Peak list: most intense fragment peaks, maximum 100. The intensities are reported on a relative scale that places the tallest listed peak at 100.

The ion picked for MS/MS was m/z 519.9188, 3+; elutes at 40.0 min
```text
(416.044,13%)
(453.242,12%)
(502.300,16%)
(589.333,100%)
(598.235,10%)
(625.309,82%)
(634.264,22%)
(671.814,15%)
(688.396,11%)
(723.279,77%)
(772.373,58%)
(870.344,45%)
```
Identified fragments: [(502.300, "y5"), (589.333, "y6 +S"), (688.396, "y7 +V"), (723.279, "b6"), (870.344, "b7 +F"), (625.309, "b6-H3PO4"), (772.373, "b7-H3PO4")]
Shortlist:
* RQS[+79.9663]VGDFVSGALNK [90%]
PTMs: phosphorylation on S3
Theoretical neutral mass: 1556.7348 Da
Precursor error: -0.2 ppm
Cleavages seen: 4 of 13
Measured neutral mass: 1556.735 Da

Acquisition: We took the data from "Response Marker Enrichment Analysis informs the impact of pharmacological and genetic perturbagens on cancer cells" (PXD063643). The analysed material came from Homo sapiens. This study builds and validates an enrichment method, Response Marker Enrichment Analysis, for inferring the effects of drugs on cancer cells from proteomics data. In this phosphoproteomics set, three acute myeloid leukaemia cell lines (P31/FUJ, MV4-11, HL-60) were treated with cytarabine for 2, 6 or 24 hours or left as controls, in triplicate, to build compound activity marker signatures. Sample details: strain: HL-60; material: acute myeloid leukaemia cell line cells; health: acute myeloid leukaemia; treatment: cytarabine; dose: 2 µM; time: 2 h; extract: phosphopeptide enrichment (TiO2). Proteins were cut into peptides with trypsin. Recorded on Q Exactive.